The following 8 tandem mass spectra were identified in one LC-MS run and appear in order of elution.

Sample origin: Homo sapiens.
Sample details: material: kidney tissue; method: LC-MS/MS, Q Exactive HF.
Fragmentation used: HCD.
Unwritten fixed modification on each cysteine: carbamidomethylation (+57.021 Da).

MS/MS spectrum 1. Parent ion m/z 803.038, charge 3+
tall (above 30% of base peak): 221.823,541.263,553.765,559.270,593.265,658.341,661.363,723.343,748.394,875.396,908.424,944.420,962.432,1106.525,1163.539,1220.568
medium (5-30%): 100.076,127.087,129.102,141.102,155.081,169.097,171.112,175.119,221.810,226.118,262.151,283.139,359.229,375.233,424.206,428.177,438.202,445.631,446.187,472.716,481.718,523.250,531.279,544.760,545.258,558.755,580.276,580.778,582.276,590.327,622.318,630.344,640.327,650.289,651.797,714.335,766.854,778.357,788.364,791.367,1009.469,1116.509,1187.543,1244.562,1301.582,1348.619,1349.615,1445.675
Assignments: 175.12 is y_1 +R | 262.15 is y_2 +S | 375.23 is y_3 +L | 590.33 is y_5 +TN | 661.36 is y_6 +A | 748.39 is y_7 +S | 908.42 is y_8 +C | 1009.47 is y_9 +T | 1106.53 is y_10 +P | 553.77 is y_10++ | 1163.54 is y_11 +G | 582.28 is y_11++ | 1220.57 is y_12 +G | 1348.62 is y_14 +GA | 1445.68 is y_15 +P | 723.34 is y_15++ | 766.85 is y_16++ +S | 169.10 is b_2 +PA | 593.27 is b_6 | 650.29 is b_7 +G | 875.40 is b_9 +PQ | 438.20 is b_9++ | 962.43 is b_10 +S | 481.72 is b_10++ | 1116.51 is b_12 +PG | 558.76 is b_12++ | 1187.54 is b_13 +A | 1244.56 is b_14 +G | 1301.58 is b_15 +G | 544.76 is y_10-H2O++ | 545.26 is y_10-NH3++ | 714.34 is y_15-H2O++ | 944.42 is b_10-H2O | 472.72 is b_10-H2O++ | 141.10 is a_2 | 127.09 is internal GP-CO | 155.08 is internal GP | 226.12 is internal PQ | 283.14 is internal GPQ | 1349.62 is y_14 13C
First choice: PAATHDGPQSPGAGGPTCSATNLSR (prob. 0.99)
Modified residues: only the fixed ones; Elemental formula: C97H155N33O37S; Explained intensity: 73%

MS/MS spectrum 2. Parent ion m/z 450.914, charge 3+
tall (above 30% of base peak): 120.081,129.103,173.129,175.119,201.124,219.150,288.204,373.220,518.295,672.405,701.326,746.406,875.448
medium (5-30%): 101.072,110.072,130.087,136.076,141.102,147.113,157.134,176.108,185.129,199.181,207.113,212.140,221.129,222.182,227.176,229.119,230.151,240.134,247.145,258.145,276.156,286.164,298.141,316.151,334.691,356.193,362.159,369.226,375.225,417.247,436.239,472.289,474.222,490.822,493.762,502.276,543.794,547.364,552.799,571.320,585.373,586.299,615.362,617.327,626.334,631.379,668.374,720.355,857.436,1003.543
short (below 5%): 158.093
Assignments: 175.12 is y_1 +R | 288.20 is y_2 +I | 417.25 is y_3 +E | 518.30 is y_4 +T | 631.38 is y_5 +L | 746.41 is y_6 +D | 875.45 is y_7 +E | 1003.54 is y_8 +K | 502.28 is y_8++ | 552.80 is y_9++ +T | 626.33 is y_10++ +F | 247.15 is b_2 +VF | 720.36 is b_6 | 158.09 is y_1-NH3 | 857.44 is y_7-H2O | 493.76 is y_8-NH3++ | 543.79 is y_9-H2O++ | 617.33 is y_10-H2O++ | 219.15 is a_2 | 201.12 is internal DL-CO | 212.14 is internal TK-H2O | 229.12 is internal DL | 230.15 is internal TK | 240.13 is internal KE-H2O | 258.15 is internal KE | 474.22 is internal TKED | 120.08 is immonium F
First choice: VFTKEDLTEIR (prob. 0.99)
Modified residues: none; Elemental formula: C60H99N15O20; Explained intensity: 54%

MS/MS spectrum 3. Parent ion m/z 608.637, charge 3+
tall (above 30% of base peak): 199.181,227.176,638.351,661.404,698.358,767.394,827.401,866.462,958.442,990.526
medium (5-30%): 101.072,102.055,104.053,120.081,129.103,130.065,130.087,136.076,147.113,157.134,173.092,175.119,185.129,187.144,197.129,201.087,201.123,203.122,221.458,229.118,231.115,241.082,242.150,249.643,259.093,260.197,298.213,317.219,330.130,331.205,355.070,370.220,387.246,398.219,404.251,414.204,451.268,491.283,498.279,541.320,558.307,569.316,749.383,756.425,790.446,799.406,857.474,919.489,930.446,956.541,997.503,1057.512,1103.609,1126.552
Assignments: 147.11 is y_1 +K | 260.20 is y_2 +L | 317.22 is y_3 +G | 404.25 is y_4 +S | 491.28 is y_5 +S | 638.35 is y_6 +F | 767.39 is y_7 +E | 866.46 is y_8 +V | 997.50 is y_9 +M | 1126.55 is y_10 +E | 370.22 is b_3 +RNV | 498.28 is b_4 +Q | 249.64 is b_4++ | 569.32 is b_5 +A | 698.36 is b_6 +E | 827.40 is b_7 +E | 414.20 is b_7++ | 958.44 is b_8 +M | 1057.51 is b_9 +V | 129.10 is y_1-H2O | 130.09 is y_1-NH3 | 749.38 is y_7-H2O | 541.32 is a_5 | 799.41 is a_7 | 930.45 is a_8 | 173.09 is internal AE-CO | 201.09 is internal AE | 201.12 is internal VE-CO | 203.12 is internal MV-CO | 229.12 is internal VE | 231.12 is internal MV | 241.08 is internal EE-H2O | 259.09 is internal EE | 330.13 is internal AEE | 101.07 is immonium Q | 102.06 is immonium E | 104.05 is immonium M | 120.08 is immonium F
First choice: RNVQAEEMVEFSSGLK (prob. 0.99)
Modified residues: none; Elemental formula: C77H126N22O27S; Explained intensity: 61%
Probably co-isolated: ILAEEPIYIR [z=2] - 175.12 is y_1 | 227.18 is b_2 | 298.21 is b_3 | 451.27 is y_3 | 661.40 is y_5 | 790.45 is y_6 | 919.49 is y_7 | 990.53 is y_8 | 1103.61 is y_9

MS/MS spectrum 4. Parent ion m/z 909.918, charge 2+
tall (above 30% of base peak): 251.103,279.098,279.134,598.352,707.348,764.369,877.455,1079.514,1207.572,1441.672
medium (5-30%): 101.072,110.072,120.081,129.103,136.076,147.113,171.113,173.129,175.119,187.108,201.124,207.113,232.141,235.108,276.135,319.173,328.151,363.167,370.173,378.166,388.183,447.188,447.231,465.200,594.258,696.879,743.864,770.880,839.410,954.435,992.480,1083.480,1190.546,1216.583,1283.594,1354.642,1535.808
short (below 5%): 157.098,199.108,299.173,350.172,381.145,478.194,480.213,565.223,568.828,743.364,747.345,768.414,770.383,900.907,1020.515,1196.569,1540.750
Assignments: 175.12 is y_1 +R | 232.14 is y_2 +G | 319.17 is y_3 +S | 447.23 is y_4 +Q | 707.35 is y_6 +PY | 764.37 is y_7 +G | 877.46 is y_8 +I | 992.48 is y_9 +D | 1079.51 is y_10 +S | 1207.57 is y_11 +Q | 1354.64 is y_12 +F | 1441.67 is y_13 +S | 1540.75 is y_14 +V | 770.88 is y_14++ | 279.10 is b_2 +DY | 378.17 is b_3 +V | 465.20 is b_4 +S | 747.35 is y_7-NH3 | 1190.55 is y_11-NH3 | 447.19 is b_4-H2O | 594.26 is b_5-H2O | 251.10 is a_2 | 350.17 is a_3 | 900.91 is prec-H2O++ | 171.11 is internal IG | 187.11 is internal VS | 207.11 is internal SF-CO | 235.11 is internal SF | 276.14 is internal FQ | 363.17 is internal SFQ | 478.19 is internal FQSD | 101.07 is immonium Q | 120.08 is immonium F | 136.08 is immonium Y
First choice: DYVSFQSDIGPYQSGR (prob. 0.99)
Modified residues: none; Elemental formula: C80H115N21O28; Explained intensity: 68%

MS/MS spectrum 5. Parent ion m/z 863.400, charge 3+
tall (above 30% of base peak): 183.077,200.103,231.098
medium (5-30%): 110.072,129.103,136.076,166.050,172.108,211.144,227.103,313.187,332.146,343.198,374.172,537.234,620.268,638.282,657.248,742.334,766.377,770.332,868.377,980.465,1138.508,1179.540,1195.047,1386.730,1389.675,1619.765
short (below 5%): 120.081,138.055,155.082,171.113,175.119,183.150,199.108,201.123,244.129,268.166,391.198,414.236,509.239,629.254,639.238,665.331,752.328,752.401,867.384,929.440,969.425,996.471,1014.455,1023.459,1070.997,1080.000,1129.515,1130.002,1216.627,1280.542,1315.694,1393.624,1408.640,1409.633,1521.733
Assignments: 231.10 is y_2 +PD | 332.15 is y_3 +T | 868.38 is y_7 | 996.47 is y_8 +K | 1409.63 is y_11 +SYY | 1619.77 is y_13 +PI | 929.44 is y_15++ +TH | 1138.51 is y_19++ | 1195.05 is y_20++ +I | 200.10 is b_2 +AQ | 313.19 is b_3 +I | 969.43 is b_9 | 1130.00 is y_19-NH3++ | 183.08 is b_2-NH3 | 172.11 is a_2 | 171.11 is internal TP-CO | 183.15 is internal PI-CO | 199.11 is internal TP | 201.12 is internal IS | 211.14 is internal PI | 227.10 is internal PE | 374.17 is internal PEF | 509.24 is internal FYTP | 537.23 is internal PEFY | 638.28 is internal PEFYT | 752.40 is internal PISYYK | 110.07 is immonium H | 120.08 is immonium F | 136.08 is immonium Y
First choice: AQISDDTTHPISYYKPEFYTPD (prob. 0.90)
Modified residues: none; Elemental formula: C118H166N26O40; Explained intensity: 70%

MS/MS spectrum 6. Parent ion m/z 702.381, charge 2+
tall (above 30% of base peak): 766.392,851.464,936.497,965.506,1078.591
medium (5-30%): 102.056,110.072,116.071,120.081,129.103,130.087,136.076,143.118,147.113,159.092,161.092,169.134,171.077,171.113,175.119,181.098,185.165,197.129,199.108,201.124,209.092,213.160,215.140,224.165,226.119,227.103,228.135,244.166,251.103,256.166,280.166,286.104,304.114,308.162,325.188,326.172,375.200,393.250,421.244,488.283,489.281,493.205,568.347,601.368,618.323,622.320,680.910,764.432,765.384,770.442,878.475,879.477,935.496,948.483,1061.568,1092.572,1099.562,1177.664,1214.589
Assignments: 175.12 is y_1 +R | 375.20 is y_3 +AE | 488.28 is y_4 +L | 601.37 is y_5 +L | 764.43 is y_6 +Y | 851.46 is y_7 +S | 965.51 is y_8 +N | 1078.59 is y_9 +I | 1177.66 is y_10 +V | 227.10 is b_2 +EP | 326.17 is b_3 +V | 948.48 is y_8-NH3 | 1061.57 is y_9-NH3 | 209.09 is b_2-H2O | 308.16 is b_3-H2O | 421.24 is b_4-H2O | 622.32 is b_6-H2O | 102.06 is a_1 | 199.11 is a_2 | 169.13 is internal PV-CO | 185.17 is internal VI-CO | 197.13 is internal PV | 213.16 is internal VI | 228.14 is internal IN | 251.10 is internal SY | 136.08 is immonium Y
First choice: EPVINSYLLAER (prob. 0.99)
Modified residues: none; Elemental formula: C63H102N16O20; Explained intensity: 51%

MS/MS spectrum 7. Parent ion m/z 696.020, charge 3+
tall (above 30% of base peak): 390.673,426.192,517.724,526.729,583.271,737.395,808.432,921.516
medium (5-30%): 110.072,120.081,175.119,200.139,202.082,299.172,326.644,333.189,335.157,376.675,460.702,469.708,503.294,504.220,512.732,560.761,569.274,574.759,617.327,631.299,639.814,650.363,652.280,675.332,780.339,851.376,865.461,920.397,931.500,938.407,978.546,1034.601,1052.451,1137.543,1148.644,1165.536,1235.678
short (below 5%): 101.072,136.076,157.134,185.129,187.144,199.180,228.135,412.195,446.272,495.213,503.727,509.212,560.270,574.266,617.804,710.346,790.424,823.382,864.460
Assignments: 175.12 is y_1 +R | 333.19 is y_3 +SA | 446.27 is y_4 +L | 503.29 is y_5 +G | 650.36 is y_6 +F | 737.40 is y_7 +S | 808.43 is y_8 +A | 921.52 is y_9 +L | 1034.60 is y_10 +I | 1148.64 is y_11 +N | 1235.68 is y_12 +S | 652.28 is b_6 | 326.64 is b_6++ | 780.34 is b_7 +Q | 390.67 is b_7++ | 851.38 is b_8 +A | 426.19 is b_8++ | 938.41 is b_9 +S | 469.71 is b_9++ | 1052.45 is b_10 +N | 526.73 is b_10++ | 1165.54 is b_11 +I | 583.27 is b_11++ | 639.81 is b_12++ +L | 675.33 is b_13++ +A | 790.42 is y_8-H2O | 920.40 is b_9-H2O | 460.70 is b_9-H2O++ | 517.72 is b_10-H2O++ | 574.27 is b_11-H2O++ | 574.76 is b_11-NH3++ | 631.30 is b_12-NH3++ | 823.38 is a_8 | 1137.54 is a_11 | 157.13 is internal LA-CO | 185.13 is internal LA | 200.14 is internal NI-CO | 202.08 is internal SN | 228.14 is internal NI | 101.07 is immonium Q | 110.07 is immonium H | 120.08 is immonium F
First choice: HRGDADQASNILASFGLSAR (prob. 0.99)
Modified residues: none; Elemental formula: C87H140N30O30; Explained intensity: 86%

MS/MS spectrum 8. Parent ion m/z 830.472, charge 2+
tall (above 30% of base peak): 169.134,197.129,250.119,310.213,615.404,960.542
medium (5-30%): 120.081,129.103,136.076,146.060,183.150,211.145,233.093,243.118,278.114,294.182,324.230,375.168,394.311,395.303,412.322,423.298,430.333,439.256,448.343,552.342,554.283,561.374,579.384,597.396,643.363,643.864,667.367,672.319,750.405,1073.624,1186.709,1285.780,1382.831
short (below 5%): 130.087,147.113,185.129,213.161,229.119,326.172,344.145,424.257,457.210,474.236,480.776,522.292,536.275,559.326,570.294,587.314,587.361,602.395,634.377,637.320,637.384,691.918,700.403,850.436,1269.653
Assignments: 147.11 is y_1 +K | 294.18 is y_2 +F | 522.29 is y_4 +DL | 637.32 is y_5 +D | 750.41 is y_6 +L | 960.54 is y_8 +PL | 480.78 is y_8++ | 1073.62 is y_9 +L | 1186.71 is y_10 +L | 1285.78 is y_11 +V | 1382.83 is y_12 +P | 691.92 is y_12++ | 278.11 is b_2 +NY | 375.17 is b_3 +P | 474.24 is b_4 +V | 587.31 is b_5 +L | 700.40 is b_6 +L | 129.10 is y_1-H2O | 130.09 is y_1-NH3 | 457.21 is b_4-NH3 | 570.29 is b_5-NH3 | 250.12 is a_2 | 559.33 is a_5 | 169.13 is internal PV-CO | 183.15 is internal LP-CO | 197.13 is internal PV | 211.15 is internal LP | 213.16 is internal VL | 229.12 is internal LD | 310.21 is internal PVL | 324.23 is internal LLP | 344.15 is internal LDD | 423.30 is internal PVLL | 439.26 is internal PLLD | 554.28 is internal PLLDD | 667.37 is internal PLLDDL | 120.08 is immonium F | 136.08 is immonium Y
First choice: NYPVLLPLLDDLFK (prob. 0.99)
Modified residues: none; Elemental formula: C81H126N16O21; Explained intensity: 74%